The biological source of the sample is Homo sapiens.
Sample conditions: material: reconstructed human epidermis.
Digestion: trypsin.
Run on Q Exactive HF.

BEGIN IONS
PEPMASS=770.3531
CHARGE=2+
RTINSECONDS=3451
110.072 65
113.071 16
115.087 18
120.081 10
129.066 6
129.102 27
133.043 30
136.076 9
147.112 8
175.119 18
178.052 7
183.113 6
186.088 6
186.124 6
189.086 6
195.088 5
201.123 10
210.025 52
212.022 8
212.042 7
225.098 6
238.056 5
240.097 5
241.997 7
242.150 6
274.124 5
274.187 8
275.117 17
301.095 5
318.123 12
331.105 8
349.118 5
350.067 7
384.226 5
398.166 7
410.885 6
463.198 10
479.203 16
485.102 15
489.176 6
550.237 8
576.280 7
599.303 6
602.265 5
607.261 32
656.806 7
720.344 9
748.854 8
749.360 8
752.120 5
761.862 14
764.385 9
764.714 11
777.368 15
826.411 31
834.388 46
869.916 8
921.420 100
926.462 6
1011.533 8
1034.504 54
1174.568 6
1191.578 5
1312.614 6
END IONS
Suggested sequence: TSC(+57.02)R(+0.98)LSGGLGAGSC(+57.02)R
Reliability: 90%
Not ruled out: none found
Mods: carbamidomethylation on C3, citrullination on R4 and carbamidomethylation on C14
Molecular formula: C58H102N22O23S2
Calculated mass: 1538.6930 Da
Intensity explained: 43%
Cleavages seen: 11 of 14
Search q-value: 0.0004
Protein: Keratin, type I cytoskeletal 17 (KRT17, Q04695)
Protein positions: 27-41
Species: Homo sapiens
Ion assignments: 133.043 is immonium C(cam), 175.119 is y1, 186.088 is GAG internal, 189.086 is b2, 242.150 is LGA internal, 318.123 is y2-NH3, 331.105 is b3-H2O, 349.118 is b3, 479.203 is y4, 489.176 is b4-NH3, 550.237 is y5, 602.265 is b5-NH3, 607.261 is y6, 720.344 is y7, 777.368 is y8, 834.388 is y9, 921.420 is y10, 1034.504 is y11, 1174.568 is y12-NH3